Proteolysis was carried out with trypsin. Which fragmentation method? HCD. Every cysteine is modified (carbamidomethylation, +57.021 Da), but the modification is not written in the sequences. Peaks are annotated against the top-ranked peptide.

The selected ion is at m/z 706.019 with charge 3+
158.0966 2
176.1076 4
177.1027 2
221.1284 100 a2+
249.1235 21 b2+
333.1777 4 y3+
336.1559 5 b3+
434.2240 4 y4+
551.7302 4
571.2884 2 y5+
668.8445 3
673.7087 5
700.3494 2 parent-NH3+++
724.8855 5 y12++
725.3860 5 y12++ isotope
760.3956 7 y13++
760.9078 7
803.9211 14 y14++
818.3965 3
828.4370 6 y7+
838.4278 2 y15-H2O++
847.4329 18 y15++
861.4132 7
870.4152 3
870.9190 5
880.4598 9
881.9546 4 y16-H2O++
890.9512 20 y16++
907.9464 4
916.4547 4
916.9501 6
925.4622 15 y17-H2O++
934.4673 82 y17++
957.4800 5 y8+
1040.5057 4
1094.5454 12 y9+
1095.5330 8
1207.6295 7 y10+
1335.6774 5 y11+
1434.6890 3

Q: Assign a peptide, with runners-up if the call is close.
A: TFSSSSALQIHERTHTGEK
ID confidence: 99%